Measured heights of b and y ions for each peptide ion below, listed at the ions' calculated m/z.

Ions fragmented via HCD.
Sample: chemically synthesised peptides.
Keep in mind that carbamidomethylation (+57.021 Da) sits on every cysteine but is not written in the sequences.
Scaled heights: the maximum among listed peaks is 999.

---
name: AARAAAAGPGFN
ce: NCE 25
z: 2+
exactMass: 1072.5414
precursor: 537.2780
mz: [133.061, 143.081, 280.129, 299.183, 320.680, 369.206, 370.220, 397.717, 434.203, 441.257, 471.251, 491.225, 512.294, 562.262, 583.331, 633.299, 640.353, 794.427, 941.495]
intensity: [210, 20, 180, 60, 60, 160, 40, 759, 509, 210, 420, 340, 350, 90, 749, 40, 999, 659, 140]
ion: ["y1", "b2", "y2", "b3", "b8(2+)", "b9(2+)", "b4", "b10(2+)", "y4", "b5", "b11(2+)", "y5", "b6", "y6", "b7", "y7", "b8", "b10", "b11"]

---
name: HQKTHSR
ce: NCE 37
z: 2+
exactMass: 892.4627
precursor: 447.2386
mz: [175.119, 262.151, 266.125, 399.210, 500.258, 628.353, 756.411]
intensity: [699, 170, 300, 240, 460, 999, 849]
ion: ["y1", "y2", "b2", "y3", "y4", "y5", "y6"]

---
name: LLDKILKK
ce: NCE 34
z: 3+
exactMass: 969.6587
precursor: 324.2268
mz: [147.113, 194.650, 227.175, 275.208, 315.239, 372.753, 388.292, 429.295, 470.297, 501.376, 583.381, 629.471, 744.498]
intensity: [999, 20, 160, 999, 170, 210, 839, 160, 829, 769, 120, 370, 509]
ion: ["y1", "y3(2+)", "b2", "y2", "y5(2+)", "y6(2+)", "y3", "y7(2+)", "b4", "y4", "b5", "y5", "y6"]

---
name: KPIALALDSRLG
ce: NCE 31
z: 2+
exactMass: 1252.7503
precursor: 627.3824
mz: [226.155, 339.239, 410.276, 432.257, 523.360, 533.324, 547.283, 563.335, 589.866, 594.397, 660.367, 707.481, 731.405, 822.508, 844.489, 915.526, 1028.610, 1125.663]
intensity: [270, 310, 270, 999, 300, 110, 190, 440, 50, 140, 320, 100, 559, 320, 450, 849, 480, 699]
ion: ["b2", "b3", "b4", "y4", "b5", "b10(2+)", "y5", "y11(2+)", "b11(2+)", "b6", "y6", "b7", "y7", "b8", "y8", "y9", "y10", "y11"]